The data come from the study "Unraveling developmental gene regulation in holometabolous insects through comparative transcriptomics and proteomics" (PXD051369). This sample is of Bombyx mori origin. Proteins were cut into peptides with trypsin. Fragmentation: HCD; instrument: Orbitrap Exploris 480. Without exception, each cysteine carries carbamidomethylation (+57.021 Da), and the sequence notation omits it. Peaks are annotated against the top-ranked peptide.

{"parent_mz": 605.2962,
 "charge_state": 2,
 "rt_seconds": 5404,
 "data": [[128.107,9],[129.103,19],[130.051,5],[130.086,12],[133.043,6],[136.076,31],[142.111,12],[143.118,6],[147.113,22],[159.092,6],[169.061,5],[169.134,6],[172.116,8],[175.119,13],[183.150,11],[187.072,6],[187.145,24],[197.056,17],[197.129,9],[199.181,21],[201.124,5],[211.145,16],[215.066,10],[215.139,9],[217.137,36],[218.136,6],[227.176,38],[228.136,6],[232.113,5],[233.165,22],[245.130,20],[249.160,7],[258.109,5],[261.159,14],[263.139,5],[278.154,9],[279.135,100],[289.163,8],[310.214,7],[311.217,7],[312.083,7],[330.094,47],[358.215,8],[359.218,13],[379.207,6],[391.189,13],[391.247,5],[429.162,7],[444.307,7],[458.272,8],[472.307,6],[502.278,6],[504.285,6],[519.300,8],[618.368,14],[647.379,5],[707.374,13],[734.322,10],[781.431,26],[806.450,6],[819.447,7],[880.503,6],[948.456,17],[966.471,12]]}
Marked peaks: y1 = 147.113, y2 = 278.154, y4 = 519.300, y5 = 618.368, y6 = 781.431, y7 = 880.503, b2 = 215.066, b3 = 330.094, b4 = 429.162, y1-H2O = 129.103, y1-NH3 = 130.086, y4-NH3 = 502.278, b2-H2O = 197.056, b3-H2O = 312.083, a1 = 130.051, a2 = 187.072, YVQL internal = 504.285, immonium Y = 136.076
Best match: [Acetyl]-DGDVYVQLMK - favoured, 75%
Neutral mass: 1208.578 Da